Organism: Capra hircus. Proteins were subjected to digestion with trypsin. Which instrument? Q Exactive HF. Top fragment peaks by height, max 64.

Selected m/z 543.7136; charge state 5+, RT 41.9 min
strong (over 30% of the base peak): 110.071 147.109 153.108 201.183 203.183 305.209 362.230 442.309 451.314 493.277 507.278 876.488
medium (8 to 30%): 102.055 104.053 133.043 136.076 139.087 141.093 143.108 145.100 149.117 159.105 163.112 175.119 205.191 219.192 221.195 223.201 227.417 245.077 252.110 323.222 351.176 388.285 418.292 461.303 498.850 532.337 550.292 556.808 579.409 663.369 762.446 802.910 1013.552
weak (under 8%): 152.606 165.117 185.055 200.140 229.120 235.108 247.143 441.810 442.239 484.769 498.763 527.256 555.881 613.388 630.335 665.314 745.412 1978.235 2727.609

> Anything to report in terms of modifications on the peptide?
Yes, the peptide bears an iTRAQ 8-plex tag on the N-terminus, an iTRAQ 8-plex tag on K15 and an iTRAQ 8-plex tag on K16.

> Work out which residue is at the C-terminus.
K, that is, lysine.

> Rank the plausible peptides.
#1 [+304.2054]-GMGLVNHVFTEDNLK[+304.2054]K[+304.2054]: near certain, 99%

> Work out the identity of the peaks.
451.314  y1 +K[+304.2054]
442.309  y2²⁺ +K[+304.2054]
498.850  y3²⁺ +L
555.881  y4²⁺ +N
613.388  y5²⁺ +D
362.230  b1 +[+304.2054]-G
493.277  b2 +M
550.292  b3 +G
663.369  b4 +L
762.446  b5 +V
876.488  b6 +N
1013.552  b7 +H
507.278  b7²⁺
556.808  b8²⁺ +V
630.335  b9²⁺ +F
802.910  b12²⁺ +TED
498.763  b7-NH3²⁺
245.077  int(ED)
247.143  int(VF)
252.110  int(NH)
351.176  int(VNH)
102.055  E immonium
104.053  M immonium
110.071  H immonium
305.209  intact tag

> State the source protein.
Amidophosphoribosyltransferase (PPAT, A0A452EHA9), residues 66 to 81.